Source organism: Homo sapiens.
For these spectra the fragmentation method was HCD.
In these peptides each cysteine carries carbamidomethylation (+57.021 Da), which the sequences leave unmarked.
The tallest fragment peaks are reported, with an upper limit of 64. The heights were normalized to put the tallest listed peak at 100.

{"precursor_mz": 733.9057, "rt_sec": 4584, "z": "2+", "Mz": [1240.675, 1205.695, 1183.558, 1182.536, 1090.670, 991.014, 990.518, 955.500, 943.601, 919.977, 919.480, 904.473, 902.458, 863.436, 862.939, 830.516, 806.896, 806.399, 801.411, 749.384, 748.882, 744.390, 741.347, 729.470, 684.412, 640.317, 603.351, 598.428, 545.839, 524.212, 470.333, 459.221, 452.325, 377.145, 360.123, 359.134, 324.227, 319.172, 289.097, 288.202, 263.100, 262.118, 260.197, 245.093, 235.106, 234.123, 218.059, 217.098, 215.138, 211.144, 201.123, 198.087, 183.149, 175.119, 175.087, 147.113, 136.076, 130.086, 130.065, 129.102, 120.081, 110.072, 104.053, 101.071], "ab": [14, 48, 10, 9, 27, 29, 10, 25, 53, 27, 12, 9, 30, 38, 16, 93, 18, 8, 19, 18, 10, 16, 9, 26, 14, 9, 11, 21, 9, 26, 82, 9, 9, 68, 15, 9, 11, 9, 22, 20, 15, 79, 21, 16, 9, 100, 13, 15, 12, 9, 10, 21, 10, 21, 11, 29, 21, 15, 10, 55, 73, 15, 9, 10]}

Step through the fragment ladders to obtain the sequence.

The precursor m/z of 733.9057 at charge 2+ translates to a neutral mass of 1465.797 Da.

Starting from water plus a proton (19.018), the y series reads from the C-terminus:
y1 147.113: +128.095 = K
y2 260.197: +113.084 = L/I
y4 470.333: +210.136 = a mass that would fit L/I + P
y5 598.428: +128.095 = K
y6 729.470: +131.042 = M
y7 830.516: +101.046 = T
y8 943.601: +113.085 = L/I
y9 1090.670: +147.069 = F
y10 1205.695: +115.025 = D
Whole peptide (MH+) minus the last y ion: 261.11 = a mass that would fit F + N

b ladder (N-terminus first), start = proton (1.007):
b2 262.118: +261.111 = a mass that would fit F + N
b3 377.145: +115.027 = D
b4 524.212: +147.067 = F

Combined: (261.111 Da)DFLTMK(210.136 Da)LK. These steps give only the mass of each gap. Any L could be I.

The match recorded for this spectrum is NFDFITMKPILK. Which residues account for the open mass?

Gap 261.111 -> NF (261.111)
Gap 210.136 -> PI (210.137)
Total: 1465.800 Da calculated, 1465.797 Da from the precursor.

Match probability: 99%
What each peak is: 234.123 a2; 830.516 y7; 470.333 y4; 262.118 b2; 120.081 imm(F); 377.145 b3; 129.102 y1-H2O; 943.601 y8; 1205.695 y10; 147.113 y1; 1090.670 y9; 524.212 b4; 729.470 y6; 260.197 y2; 598.428 y5; 245.093 b2-NH3; 130.086 y1-NH3; 360.123 b3-NH3; 215.138 IT internal; 603.351 y10(2+); 324.227 PIL internal; 183.149 PI-CO internal; 452.325 y4-H2O; 211.144 PI internal; 359.134 b3-H2O; 104.053 imm(M); 545.839 y9(2+)